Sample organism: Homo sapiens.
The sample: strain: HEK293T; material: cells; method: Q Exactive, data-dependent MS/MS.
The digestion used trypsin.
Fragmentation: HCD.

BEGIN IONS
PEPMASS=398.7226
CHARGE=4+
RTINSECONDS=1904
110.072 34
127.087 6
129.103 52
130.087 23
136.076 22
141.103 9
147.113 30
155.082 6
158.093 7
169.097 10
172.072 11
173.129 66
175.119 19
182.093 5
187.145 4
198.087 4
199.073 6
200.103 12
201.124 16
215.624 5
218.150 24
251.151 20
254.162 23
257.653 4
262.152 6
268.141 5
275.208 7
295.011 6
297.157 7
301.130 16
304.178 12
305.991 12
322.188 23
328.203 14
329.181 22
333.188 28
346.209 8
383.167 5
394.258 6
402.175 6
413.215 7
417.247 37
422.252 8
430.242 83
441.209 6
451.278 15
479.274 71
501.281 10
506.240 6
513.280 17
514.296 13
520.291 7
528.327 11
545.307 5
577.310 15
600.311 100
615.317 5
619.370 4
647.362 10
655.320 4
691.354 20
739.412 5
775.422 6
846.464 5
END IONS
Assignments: y1 +K = 147.113; y2 +A = 218.150; y3 +Q = 346.209; y4 +A = 417.247; y5 +P = 514.296; y5++ = 257.653; y8 +PAG = 739.412; b2 +SL = 201.124; b3 +Q = 329.181; b5 +RD = 600.311; y1-H2O = 129.103; y1-NH3 = 130.087; a2 = 173.129; PAQ internal = 297.157; PRPA internal = 422.252; PRPAG internal = 479.274; LQRD internal = 513.280
Best hit: SLQRDPRPAGPAQAK 0.99
Error: +1.4 ppm | Backbone bonds with an ion: 9 of 14 | Protein: MRN complex-interacting protein (MRNIP, Q6NTE8) | Taxon: Homo sapiens | Neutral mass: 1590.861 Da | Residues the ladder does not order: S1-L2, R4-D5, P6-R7, P8-G10